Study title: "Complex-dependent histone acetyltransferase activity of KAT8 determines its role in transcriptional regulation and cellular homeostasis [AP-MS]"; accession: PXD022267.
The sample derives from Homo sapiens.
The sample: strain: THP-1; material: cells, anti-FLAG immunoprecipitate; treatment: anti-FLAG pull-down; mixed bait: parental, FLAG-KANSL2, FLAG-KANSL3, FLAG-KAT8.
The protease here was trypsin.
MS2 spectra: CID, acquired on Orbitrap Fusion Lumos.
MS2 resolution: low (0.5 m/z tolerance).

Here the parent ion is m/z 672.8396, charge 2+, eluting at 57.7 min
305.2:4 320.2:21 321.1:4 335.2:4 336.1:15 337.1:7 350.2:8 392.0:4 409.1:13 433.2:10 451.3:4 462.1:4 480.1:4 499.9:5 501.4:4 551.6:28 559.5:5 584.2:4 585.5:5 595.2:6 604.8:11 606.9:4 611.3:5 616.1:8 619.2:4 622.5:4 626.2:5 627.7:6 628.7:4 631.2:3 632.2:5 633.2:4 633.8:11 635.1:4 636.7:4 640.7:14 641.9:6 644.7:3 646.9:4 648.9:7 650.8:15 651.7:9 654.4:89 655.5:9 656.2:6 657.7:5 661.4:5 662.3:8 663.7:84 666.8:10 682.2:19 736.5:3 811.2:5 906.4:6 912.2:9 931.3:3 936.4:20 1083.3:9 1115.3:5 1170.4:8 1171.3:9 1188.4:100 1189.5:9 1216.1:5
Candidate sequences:
#1 [TMTpro]-QTESGEFSR [0.99]
Modifications: a TMTpro tag on the N-terminus; Formula: C50[13C]7H90N14[15N]2O21; Monoisotopic mass: 1343.6642 Da; Error: +0.3 ppm; Matched intensity: 25%; Bond coverage: 7 of 8; From protein: Myosin-2 (MYH2, Q9UKX2); Species: Homo sapiens; Precursor neutral mass: 1343.665 Da
Peak labels: 409.1 is y3; 433.2 is b1; 595.2 is y5; 663.7 is precursor-H2O 2+; 682.2 is y6; 811.2 is y7; 912.2 is y8; 936.4 is b6; 1083.3 is b7; 1170.4 is b8